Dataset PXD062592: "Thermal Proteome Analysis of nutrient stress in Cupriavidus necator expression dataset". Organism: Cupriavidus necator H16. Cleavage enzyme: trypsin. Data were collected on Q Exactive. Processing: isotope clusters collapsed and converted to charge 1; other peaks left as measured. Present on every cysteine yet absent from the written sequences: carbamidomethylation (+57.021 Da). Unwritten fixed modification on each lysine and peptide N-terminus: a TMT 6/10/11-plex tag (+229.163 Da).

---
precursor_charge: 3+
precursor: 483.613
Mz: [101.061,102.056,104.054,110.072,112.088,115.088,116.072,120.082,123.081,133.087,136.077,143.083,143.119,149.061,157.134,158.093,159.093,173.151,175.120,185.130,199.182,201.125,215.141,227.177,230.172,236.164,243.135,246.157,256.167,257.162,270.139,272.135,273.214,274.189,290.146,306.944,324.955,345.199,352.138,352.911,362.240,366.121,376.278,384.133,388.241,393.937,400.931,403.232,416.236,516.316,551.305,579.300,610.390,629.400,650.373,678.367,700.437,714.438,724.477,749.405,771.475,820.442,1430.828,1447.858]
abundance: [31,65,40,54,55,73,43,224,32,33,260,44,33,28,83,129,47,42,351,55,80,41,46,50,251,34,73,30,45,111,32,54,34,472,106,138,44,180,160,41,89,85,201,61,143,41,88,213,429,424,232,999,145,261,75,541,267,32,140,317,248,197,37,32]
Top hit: DAYVAALLEVR - 99%
Molecular formula: C63[13C]4H110N15[15N]O19
Theoretical neutral mass: 1447.8238 Da
Share of listed intensity explained: 75%
Order taken from the database: none
Peak annotations:
mz,ion
102.056,E immonium
112.088,R-NH3 immonium
115.088,internal-AA-CO
136.077,Y immonium
143.083,internal-AA
157.134,internal-AL-CO
158.093,y1-NH3
175.120,y1
185.130,internal-AL
199.182,internal-LL-CO
215.141,internal-LE-CO
227.177,internal-LL
230.172,cleaved tag
243.135,internal-LE
256.167,internal-AAL
257.162,y2-NH3
274.189,y2
345.199,b1
388.241,a2
403.232,y3
416.236,b2
516.316,y4
551.305,a3
579.300,b3
629.400,y5
650.373,a4
678.367,b4
700.437,y6
749.405,b5
771.475,y7
820.442,b6